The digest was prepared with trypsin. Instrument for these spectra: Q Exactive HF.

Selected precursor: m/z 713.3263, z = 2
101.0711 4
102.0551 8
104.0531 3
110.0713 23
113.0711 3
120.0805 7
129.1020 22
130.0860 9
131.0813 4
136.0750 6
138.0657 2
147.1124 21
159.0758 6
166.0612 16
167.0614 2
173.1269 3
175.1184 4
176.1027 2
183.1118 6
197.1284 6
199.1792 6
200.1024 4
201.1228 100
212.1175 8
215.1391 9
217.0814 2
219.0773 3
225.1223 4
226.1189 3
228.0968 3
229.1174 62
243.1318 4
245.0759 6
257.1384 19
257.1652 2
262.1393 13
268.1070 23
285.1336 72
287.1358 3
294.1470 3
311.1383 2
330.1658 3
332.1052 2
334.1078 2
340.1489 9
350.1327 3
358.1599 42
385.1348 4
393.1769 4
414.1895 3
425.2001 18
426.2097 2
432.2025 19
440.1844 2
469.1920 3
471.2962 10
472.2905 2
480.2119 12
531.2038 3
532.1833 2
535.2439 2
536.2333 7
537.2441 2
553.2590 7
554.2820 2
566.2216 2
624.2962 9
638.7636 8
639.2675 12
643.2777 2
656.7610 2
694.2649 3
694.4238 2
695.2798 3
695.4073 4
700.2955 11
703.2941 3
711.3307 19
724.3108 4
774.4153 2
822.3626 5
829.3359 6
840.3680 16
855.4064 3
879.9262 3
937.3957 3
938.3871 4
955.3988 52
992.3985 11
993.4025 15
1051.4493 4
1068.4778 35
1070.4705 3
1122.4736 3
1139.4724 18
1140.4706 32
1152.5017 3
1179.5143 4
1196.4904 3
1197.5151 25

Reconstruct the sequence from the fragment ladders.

The neutral mass calculated from the precursor m/z 713.3263 and charge 2+ is 1424.638 Da.

Stepping through the y ions from the C-terminus, beginning from water plus a proton (19.018):
y1 147.1124: +128.0946 = K
y2 262.1393: +115.0269 = D
y3 425.2001: +163.0608 = Y
y4 553.2590: +128.0589 = Q
y5 624.2962: +71.0372 = A
y6 711.3307: +87.0345 = S
y7 840.3680: +129.0373 = E
y8 955.3988: +115.0308 = D
y9 1068.4778: +113.0790 = L/I
y10 1197.5151: +129.0373 = E
The whole peptide (MH+) lies 228.13 above the last y ion, matching a gap that may be D + L/I, or E + V (this step gives no order)

The b ions, taken from the N-terminus, build up from a proton (1.007):
b2 229.1174: +228.1101 = a gap that may be D + L/I, or E + V, or M + P (this step gives no order)
b3 358.1599: +129.0425 = E

Sequence with mass gaps: [228.1101]ELDESAQYDK. Read L as L or I.

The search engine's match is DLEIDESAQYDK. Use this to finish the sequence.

DL accounts for the 228.1101 gap (calc. 228.111).
Whole peptide: calculated 1424.631 Da, measured 1424.638.

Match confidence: 99%
What each peak is:
101.0711,immonium Q
102.0551,immonium E
129.1020,y1-H2O
130.0860,y1-NH3
131.0813,internal-SA-CO
136.0750,immonium Y
147.1124,y1
159.0758,internal-SA
200.1024,internal-AQ
201.1228,a2
215.1391,internal-LE-CO
217.0814,internal-ES
225.1223,internal-LE-H2O
229.1174,b2
243.1318,internal-LE
245.0759,internal-DE
262.1393,y2
287.1358,internal-SAQ
330.1658,a3
332.1052,internal-DES
340.1489,b3-H2O
358.1599,b3
425.2001,y3
469.1920,y8-H2O++
535.2439,y4-H2O
536.2333,y4-NH3
553.2590,y4
624.2962,y5
711.3307,y6
822.3626,y7-H2O
840.3680,y7
937.3957,y8-H2O
955.3988,y8
1051.4493,y9-NH3
1068.4778,y9
1179.5143,y10-H2O
1197.5151,y10